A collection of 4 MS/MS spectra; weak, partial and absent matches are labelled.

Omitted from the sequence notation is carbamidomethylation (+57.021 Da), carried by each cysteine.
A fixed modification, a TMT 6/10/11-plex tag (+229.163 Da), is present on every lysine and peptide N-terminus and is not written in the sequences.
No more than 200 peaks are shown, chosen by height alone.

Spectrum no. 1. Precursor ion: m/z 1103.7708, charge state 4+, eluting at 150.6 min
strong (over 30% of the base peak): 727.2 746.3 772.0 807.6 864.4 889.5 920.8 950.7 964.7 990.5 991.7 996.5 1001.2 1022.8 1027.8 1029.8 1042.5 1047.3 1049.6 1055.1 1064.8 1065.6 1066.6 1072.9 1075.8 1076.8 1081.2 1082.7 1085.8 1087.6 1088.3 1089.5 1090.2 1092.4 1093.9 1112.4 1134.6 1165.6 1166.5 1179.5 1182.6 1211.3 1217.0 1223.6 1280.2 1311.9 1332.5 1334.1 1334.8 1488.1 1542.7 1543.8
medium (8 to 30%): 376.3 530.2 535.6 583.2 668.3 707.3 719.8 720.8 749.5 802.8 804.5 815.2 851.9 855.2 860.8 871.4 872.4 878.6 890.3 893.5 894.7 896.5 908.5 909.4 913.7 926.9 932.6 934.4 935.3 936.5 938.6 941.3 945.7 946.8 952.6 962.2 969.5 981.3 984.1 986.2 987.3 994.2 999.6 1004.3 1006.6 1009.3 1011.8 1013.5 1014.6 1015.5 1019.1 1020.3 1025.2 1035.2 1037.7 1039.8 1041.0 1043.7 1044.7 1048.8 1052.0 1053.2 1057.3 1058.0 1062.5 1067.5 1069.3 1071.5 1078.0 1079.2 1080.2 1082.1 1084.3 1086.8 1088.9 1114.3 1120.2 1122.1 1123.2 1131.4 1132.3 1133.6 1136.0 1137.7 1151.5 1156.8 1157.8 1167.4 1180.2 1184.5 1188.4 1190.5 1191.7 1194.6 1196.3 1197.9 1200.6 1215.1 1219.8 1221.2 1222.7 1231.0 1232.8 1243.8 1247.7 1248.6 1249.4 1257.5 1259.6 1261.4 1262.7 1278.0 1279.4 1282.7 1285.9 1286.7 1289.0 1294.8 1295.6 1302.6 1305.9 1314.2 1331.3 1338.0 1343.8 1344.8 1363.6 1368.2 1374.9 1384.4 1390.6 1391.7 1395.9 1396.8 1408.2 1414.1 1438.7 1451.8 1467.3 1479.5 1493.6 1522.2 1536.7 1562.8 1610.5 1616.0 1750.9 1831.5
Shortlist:
  VYQAIEEADFFAIDGEFSGISDGPSVSALTN[+0.9840]GFDTPEER selected as M+1 (more likely than not)
Peak labels: y4 530.2 | y6 746.3 | y7 893.5 | y9 1065.6 | y11 1279.4 | y14 1536.7 | y19++ 990.5 | y20++ 1047.3 | y21++ 1075.8 | y25++ 1285.9 | b5 804.5 | b7 1062.5 | b8 1133.6 | b11 1542.7 | b20++ 1217.0 | b26++ 1488.1 | y7 M+1 894.7 | b11 M+1 1543.8

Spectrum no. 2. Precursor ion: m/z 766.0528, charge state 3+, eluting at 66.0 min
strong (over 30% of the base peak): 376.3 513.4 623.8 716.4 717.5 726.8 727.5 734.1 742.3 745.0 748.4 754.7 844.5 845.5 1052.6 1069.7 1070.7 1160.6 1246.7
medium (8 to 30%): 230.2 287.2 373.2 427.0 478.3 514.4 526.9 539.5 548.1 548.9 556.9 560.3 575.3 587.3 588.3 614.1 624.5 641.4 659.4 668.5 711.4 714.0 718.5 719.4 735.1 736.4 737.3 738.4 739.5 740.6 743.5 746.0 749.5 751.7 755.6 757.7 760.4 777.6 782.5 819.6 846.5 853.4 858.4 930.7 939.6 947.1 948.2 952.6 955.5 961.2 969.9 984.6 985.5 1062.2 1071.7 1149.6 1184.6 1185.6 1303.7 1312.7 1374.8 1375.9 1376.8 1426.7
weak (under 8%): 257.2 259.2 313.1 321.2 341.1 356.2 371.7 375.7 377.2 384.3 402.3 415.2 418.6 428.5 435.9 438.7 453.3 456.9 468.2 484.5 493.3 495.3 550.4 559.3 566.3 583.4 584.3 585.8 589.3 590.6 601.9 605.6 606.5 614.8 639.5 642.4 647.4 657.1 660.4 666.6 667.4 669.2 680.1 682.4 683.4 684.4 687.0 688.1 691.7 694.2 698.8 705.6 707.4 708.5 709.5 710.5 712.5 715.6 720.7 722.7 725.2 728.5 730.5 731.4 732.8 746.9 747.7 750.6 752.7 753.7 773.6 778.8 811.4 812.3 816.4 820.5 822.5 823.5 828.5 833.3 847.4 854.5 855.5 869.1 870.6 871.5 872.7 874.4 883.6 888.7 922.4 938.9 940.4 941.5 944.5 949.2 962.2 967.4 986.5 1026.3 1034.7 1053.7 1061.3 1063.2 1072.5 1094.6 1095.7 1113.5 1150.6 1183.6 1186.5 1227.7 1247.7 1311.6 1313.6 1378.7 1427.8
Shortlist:
  GNWEQPQN[+0.9840]QNQTQHK (more likely than not)
  GNWEQPQ[+0.9840]NQNQTQHK (less likely)
  GN[+0.9840]WEQPQNQNQTQHK (less likely)
Peak labels (top candidate): y1 376.3 | y2 513.4 | y3 641.4 | y4 742.3 | y5 870.6 | y6 984.6 | y7++ 556.9 | y8 1227.7 | y10++ 726.8 | b1 287.2 | b3 587.3 | b4 716.4 | b5 844.5 | b7 1069.7 | b8 1184.6 | b9 1312.7 | b10 1426.7 | b10++ 714.0 | b14++ 961.2 | b12-H2O++ 819.6 | a1 259.2 | a2 373.2 | a3 559.3 | y1 M+1 377.2 | y2 M+1 514.4 | y3 M+1 642.4 | y5 M+1 871.5 | b8 M+1 1185.6 | b9 M+1 1313.6 | b10 M+1 1427.8

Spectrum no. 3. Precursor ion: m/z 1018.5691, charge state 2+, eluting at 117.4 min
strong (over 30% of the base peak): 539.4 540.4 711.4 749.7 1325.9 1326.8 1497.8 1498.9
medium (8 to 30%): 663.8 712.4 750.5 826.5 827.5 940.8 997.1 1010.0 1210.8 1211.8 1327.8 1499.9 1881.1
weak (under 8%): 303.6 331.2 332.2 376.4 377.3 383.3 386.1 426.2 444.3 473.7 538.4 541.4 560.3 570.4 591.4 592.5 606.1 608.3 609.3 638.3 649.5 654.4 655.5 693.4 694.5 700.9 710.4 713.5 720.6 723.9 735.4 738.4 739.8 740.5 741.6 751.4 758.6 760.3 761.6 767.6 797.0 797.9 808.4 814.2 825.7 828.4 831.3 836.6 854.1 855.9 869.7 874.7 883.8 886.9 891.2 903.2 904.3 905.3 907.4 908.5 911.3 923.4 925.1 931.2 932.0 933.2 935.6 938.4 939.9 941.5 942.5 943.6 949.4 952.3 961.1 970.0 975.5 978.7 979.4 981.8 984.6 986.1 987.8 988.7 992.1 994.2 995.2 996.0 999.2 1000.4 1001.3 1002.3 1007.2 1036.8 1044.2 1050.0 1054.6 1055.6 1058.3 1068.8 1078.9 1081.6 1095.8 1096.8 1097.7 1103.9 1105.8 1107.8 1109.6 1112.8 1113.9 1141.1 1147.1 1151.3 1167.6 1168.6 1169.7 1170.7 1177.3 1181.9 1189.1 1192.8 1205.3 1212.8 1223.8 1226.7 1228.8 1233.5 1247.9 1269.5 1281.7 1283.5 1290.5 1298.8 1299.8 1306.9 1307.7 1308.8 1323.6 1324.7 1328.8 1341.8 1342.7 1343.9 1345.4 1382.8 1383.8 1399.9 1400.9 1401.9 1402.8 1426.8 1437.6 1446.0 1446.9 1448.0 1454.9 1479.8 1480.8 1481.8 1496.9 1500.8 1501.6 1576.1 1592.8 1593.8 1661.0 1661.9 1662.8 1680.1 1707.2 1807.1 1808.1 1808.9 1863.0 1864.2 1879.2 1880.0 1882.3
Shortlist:
  TIFFKDDGN[+0.9840]YK (almost certain)
Modified residues: deamidation on N9
Calculated mass: 2035.1235 Da
Peak labels: y1 376.4 | y2 539.4 | y3 654.4 | y4 711.4 | y5 826.5 | y6 941.5 | y7 1298.8 | y9++ 797.0 | b1 331.2 | b2 444.3 | b3 591.4 | b4 738.4 | b5 1095.8 | b6 1210.8 | b7 1325.9 | b7++ 663.8 | b9 1497.8 | b9++ 749.7 | b10 1661.0 | b9-H2O 1479.8 | b9-NH3 1480.8 | parent-H2O++ 1010.0 | y1 M+1 377.3 | y2 M+1 540.4 | b3 M+1 592.5 | y3 M+1 655.5 | y4 M+1 712.4 | y5 M+1 827.5 | y6 M+1 942.5 | b5 M+1 1096.8 | b9-NH3 M+1 1481.8

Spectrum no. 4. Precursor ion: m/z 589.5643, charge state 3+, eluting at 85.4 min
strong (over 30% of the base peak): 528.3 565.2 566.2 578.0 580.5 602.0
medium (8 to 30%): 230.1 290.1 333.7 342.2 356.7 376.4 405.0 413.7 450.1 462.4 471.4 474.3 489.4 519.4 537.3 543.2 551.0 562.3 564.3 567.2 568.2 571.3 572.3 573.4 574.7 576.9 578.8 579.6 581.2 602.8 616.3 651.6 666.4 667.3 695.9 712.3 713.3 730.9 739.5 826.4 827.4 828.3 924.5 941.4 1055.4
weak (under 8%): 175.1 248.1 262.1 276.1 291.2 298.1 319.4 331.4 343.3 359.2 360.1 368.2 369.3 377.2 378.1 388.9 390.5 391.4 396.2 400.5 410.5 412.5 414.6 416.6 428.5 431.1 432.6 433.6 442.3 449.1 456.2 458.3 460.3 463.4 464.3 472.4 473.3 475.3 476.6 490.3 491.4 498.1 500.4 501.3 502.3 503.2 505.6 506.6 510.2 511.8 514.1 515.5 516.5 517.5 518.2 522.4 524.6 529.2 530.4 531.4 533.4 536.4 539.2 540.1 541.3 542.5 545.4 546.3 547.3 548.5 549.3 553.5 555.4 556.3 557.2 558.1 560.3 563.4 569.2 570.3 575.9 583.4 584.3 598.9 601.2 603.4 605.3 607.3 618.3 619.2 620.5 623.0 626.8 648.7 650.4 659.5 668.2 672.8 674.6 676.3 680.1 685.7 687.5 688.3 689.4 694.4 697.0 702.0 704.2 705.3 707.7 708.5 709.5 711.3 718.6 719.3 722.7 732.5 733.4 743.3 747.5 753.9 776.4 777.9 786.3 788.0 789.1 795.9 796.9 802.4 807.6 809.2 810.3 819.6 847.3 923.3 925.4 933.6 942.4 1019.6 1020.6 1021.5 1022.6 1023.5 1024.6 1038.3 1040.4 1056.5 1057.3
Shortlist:
  FCECDNFN[+0.9840]CDR (highly likely)
  FCECDN[+0.9840]FNCDR (less likely)
Modified residues: deamidation on N8
Calculated mass: 1765.6697 Da
Peak labels (top candidate): y2 290.1 | y3 450.1 | y4 565.2 | y5 712.3 | y5++ 356.7 | y10++ 695.9 | b2 537.3 | b3 666.4 | b6 1055.4 | b6++ 528.3 | b7++ 602.0 | b9++ 739.5 | y6++ or b4++ 413.7 | b5-H2O++ or y7-H2O++ 462.4 | y7++ or b5++ 471.4 | b6-H2O++ or b2-H2O 519.4 | b4 or y6 826.4 | y7 or b5 941.4 | y4 M+1 566.2 | b3 M+1 667.3 | y5 M+1 713.3 | b6 M+1 1056.5

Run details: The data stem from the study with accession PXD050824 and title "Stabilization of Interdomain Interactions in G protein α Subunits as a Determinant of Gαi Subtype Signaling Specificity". This one is from Homo sapiens. Proximity-labeling proteomics compared the interaction partners of the closely related G protein subunits Gαi1 and Gαi2 to explain why Gαi1 engages targets such as PDZ-RhoGEF more strongly. Labeled proteins were digested on bead, multiplexed with TMT 11-plex and fractionated, so each run mixes all conditions. For digestion, trypsin was used. MS instrument: Orbitrap Fusion | fragmentation: CID. MS2 resolution: low (0.5 m/z tolerance).